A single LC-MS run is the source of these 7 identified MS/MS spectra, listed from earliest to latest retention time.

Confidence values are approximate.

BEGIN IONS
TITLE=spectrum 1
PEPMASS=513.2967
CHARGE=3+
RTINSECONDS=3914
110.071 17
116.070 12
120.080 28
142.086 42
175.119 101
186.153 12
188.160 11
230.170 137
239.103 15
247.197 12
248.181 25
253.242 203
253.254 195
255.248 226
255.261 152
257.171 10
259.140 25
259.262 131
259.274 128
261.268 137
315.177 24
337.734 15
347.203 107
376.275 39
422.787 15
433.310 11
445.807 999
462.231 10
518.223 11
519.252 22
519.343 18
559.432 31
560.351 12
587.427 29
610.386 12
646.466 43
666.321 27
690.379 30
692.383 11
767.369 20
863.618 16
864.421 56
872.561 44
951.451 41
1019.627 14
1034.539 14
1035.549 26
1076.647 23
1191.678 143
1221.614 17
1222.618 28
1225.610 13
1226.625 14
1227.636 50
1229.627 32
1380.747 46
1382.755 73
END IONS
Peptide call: [TMT6plex]-K[TMT6plex]SPTFGDATR
How sure: 0.99
Peaks accounted for: {"y1 +R": 175.119, "y3 +AT": 347.203, "y4 +D": 462.231, "y5 +G": 519.252, "y6 +F": 666.321, "y7 +T": 767.369, "y8 +P": 864.421, "y9 +S": 951.451, "b1 +[TMT6plex]-K[TMT6plex]": 587.427, "b2++ +S": 337.734, "b4 +PT": 872.561, "b5 +F": 1019.627, "b6 +G": 1076.647, "b7 +D": 1191.678, "y2-NH3": 259.140, "a1": 559.432, "a2": 646.466, "internal-PTFGD": 518.223, "imm(F)": 120.080, "cleaved tag": 230.170}

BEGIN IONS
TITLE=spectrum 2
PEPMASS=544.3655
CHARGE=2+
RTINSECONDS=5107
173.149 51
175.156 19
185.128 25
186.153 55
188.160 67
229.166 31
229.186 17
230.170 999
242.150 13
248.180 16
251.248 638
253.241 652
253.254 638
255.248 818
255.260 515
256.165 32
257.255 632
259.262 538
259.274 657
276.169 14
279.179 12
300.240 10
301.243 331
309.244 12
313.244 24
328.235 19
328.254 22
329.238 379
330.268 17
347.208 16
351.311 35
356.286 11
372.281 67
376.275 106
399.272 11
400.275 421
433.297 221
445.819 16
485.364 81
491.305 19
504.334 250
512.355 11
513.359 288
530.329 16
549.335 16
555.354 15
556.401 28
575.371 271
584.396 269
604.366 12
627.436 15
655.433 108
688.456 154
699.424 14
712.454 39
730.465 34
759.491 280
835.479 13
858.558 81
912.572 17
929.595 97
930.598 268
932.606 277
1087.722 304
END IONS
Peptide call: [TMT6plex]-VALAAGK[TMT6plex]
How sure: 0.99
Peaks accounted for: {"y1 +K[TMT6plex]": 376.275, "y2 +G": 433.297, "y3 +A": 504.334, "y4 +A": 575.371, "y5 +L": 688.456, "y6 +A": 759.491, "b1 +[TMT6plex]-V": 329.238, "b2 +A": 400.275, "b3 +L": 513.359, "b4 +A": 584.396, "b5 +A": 655.433, "b6 +G": 712.454, "a1": 301.243, "a2": 372.281, "a3": 485.364, "a4": 556.401, "a5": 627.436, "prec": 1087.722, "internal-ALA": 256.165, "cleaved tag": 230.170}

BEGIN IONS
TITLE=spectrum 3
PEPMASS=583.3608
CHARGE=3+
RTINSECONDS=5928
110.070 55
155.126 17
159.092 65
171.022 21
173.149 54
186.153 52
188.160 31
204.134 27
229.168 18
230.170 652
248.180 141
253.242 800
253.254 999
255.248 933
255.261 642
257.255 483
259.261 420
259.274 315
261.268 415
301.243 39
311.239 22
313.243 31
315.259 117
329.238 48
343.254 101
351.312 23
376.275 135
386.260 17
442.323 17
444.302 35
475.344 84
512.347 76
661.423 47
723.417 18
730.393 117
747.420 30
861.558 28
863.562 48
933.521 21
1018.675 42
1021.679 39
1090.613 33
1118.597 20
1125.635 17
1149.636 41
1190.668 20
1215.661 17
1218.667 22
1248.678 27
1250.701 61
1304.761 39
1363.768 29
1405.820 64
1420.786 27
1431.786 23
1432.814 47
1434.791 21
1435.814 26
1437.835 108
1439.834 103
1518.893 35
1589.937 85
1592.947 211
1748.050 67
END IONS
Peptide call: [TMT6plex]-LTGGGDK[TMT6plex]WVK[TMT6plex]
How sure: 0.90
Peaks accounted for: {"y1 +K[TMT6plex]": 376.275, "y2 +V": 475.344, "y3 +W": 661.423, "y4 +K[TMT6plex]": 1018.675, "y8": 1304.761, "y9 +T": 1405.820, "b1 +[TMT6plex]-L": 343.254, "b2 +T": 444.302, "b6": 730.393, "a1": 315.259, "imm(W)": 159.092, "cleaved tag": 230.170}

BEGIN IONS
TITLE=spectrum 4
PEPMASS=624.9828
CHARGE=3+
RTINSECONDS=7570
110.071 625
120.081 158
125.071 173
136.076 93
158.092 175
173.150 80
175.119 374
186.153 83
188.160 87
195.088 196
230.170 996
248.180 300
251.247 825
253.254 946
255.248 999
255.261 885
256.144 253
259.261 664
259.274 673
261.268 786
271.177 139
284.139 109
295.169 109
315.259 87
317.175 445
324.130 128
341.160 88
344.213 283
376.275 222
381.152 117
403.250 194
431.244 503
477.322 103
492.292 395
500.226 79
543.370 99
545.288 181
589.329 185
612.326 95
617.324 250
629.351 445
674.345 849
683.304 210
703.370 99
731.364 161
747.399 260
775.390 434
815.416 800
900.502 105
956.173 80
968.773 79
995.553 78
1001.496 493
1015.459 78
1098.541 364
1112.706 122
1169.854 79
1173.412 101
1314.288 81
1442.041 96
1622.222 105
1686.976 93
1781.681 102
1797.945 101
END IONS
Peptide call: [TMT6plex]-NSWGTPWGEHGFLR
How sure: 0.99
Peaks accounted for: {"y1 +R": 175.119, "y4 +GFL": 492.292, "y5 +H": 629.351, "y7 +GE": 815.416, "y8 +W": 1001.496, "y9 +P": 1098.541, "b1 +[TMT6plex]-N": 344.213, "b2 +S": 431.244, "b3 +W": 617.324, "b4 +G": 674.345, "b5 +T": 775.390, "y1-NH3": 158.092, "y2-NH3": 271.177, "y5-NH3": 612.326, "a2": 403.250, "a3": 589.329, "a5": 747.399, "internal-GEH": 324.130, "internal-PWG": 341.160, "internal-GEHG": 381.152, "imm(H)": 110.071, "imm(F)": 120.081, "cleaved tag": 230.170}

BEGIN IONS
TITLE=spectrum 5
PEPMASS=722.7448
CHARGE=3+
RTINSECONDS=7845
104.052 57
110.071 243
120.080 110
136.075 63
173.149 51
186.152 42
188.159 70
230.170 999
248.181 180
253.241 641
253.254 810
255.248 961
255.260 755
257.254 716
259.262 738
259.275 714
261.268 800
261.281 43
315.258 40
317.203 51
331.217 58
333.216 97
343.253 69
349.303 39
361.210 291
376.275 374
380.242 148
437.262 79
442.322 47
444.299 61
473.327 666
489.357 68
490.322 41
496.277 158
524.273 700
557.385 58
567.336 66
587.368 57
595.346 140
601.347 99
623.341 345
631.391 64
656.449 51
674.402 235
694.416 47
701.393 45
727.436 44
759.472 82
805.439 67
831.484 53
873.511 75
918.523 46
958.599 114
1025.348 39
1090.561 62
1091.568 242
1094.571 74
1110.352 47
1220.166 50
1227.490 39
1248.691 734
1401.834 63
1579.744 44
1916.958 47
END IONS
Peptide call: [TMT6plex]-GK[TMT6plex]DNLFDLMSNPK[TMT6plex]
How sure: 0.99
Peaks accounted for: {"y1 +K[TMT6plex]": 376.275, "y2 +P": 473.327, "y3 +N": 587.368, "y4 +S": 674.402, "y5 +M": 805.439, "y6 +L": 918.523, "b3 +[TMT6plex]-GK[TMT6plex]D": 759.472, "b3++": 380.242, "b4 +N": 873.511, "b4++": 437.262, "b6++ +LF": 567.336, "b7 +D": 1248.691, "imm(M)": 104.052, "imm(F)": 120.080, "cleaved tag": 230.170}

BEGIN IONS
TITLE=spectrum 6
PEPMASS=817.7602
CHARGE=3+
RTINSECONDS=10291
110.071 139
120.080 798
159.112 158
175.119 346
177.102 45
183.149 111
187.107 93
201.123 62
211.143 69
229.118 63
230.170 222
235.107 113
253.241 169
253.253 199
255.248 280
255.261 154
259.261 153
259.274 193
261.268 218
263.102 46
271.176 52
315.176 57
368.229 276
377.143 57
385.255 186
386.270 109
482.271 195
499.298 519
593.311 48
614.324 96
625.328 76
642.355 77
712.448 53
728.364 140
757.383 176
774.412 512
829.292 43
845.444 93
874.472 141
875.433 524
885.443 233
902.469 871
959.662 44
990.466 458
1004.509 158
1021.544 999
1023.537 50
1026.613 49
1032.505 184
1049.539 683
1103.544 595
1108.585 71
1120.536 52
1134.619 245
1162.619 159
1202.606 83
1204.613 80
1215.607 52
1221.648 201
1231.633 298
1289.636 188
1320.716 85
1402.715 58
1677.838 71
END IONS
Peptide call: [TMT6plex]-RIC[Carbamidomethyl]DAGFLSVLDFNDNPLR
How sure: 0.99
Peaks accounted for: {"y1 +R": 175.119, "y3 +PL": 385.255, "y4 +N": 499.298, "y5 +D": 614.324, "y6 +N": 728.364, "y7 +F": 875.433, "y8 +D": 990.466, "y9 +L": 1103.544, "y10 +V": 1202.606, "y11 +S": 1289.636, "y12 +L": 1402.715, "y15 +AGF": 1677.838, "b1 +[TMT6plex]-R": 386.270, "b4 +IC[Carbamidomethyl]D": 774.412, "b5 +A": 845.444, "b6 +G": 902.469, "b7 +F": 1049.539, "b8 +L": 1162.619, "b9++ +S": 625.328, "y2-NH3": 271.176, "y3-NH3": 368.229, "y4-NH3": 482.271, "b3-NH3": 642.355, "b4-NH3": 757.383, "b6-NH3": 885.443, "b7-NH3": 1032.505, "b9-H2O": 1231.633, "a6": 874.472, "a7": 1021.544, "a8": 1134.619, "internal-SV-CO": 159.112, "internal-PL-CO": 183.149, "internal-SV": 187.107, "internal-LS": 201.123, "internal-PL": 211.143, "internal-LD": 229.118, "internal-DF-CO": 235.107, "internal-DF": 263.102, "internal-DFN": 377.143, "imm(F)": 120.080, "cleaved tag": 230.170}

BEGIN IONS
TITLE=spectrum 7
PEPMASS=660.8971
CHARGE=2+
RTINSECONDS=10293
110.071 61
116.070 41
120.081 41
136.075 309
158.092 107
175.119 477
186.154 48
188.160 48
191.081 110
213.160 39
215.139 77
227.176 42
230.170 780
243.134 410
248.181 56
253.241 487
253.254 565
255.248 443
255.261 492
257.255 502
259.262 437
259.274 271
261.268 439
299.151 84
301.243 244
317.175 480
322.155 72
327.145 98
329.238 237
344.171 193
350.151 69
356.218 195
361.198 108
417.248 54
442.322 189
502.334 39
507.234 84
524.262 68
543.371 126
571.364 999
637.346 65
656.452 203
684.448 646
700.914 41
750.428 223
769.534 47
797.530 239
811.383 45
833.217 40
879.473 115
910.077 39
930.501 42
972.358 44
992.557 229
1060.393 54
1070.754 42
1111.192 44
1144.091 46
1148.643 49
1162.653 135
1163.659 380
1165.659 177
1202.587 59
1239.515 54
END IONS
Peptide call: [TMT6plex]-VLELIYWR
How sure: 0.99
Peaks accounted for: {"y1 +R": 175.119, "y2 +W": 361.198, "y3 +Y": 524.262, "y4 +I": 637.346, "y5 +L": 750.428, "y6 +E": 879.473, "y7 +L": 992.557, "b1 +[TMT6plex]-V": 329.238, "b2 +L": 442.322, "b3 +E": 571.364, "b4 +L": 684.448, "b5 +I": 797.530, "y1-NH3": 158.092, "y2-NH3": 344.171, "y3-NH3": 507.234, "a1": 301.243, "a3": 543.371, "a4": 656.452, "a5": 769.534, "internal-LEL": 356.218, "imm(Y)": 136.075, "cleaved tag": 230.170}

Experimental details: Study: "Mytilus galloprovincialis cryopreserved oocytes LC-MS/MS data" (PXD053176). The sample is from Mytilus galloprovincialis. Sample conditions: material: oocytes; multiplexed conditions: seawater control, DMSO 1.5 M, ethylene glycol 1.5 M, each cryoprotectant with flash freezing or monitored slow freezing; fraction: 7. Peptides were generated by digestion with trypsin. Note that the instrument was LTQ Orbitrap Elite.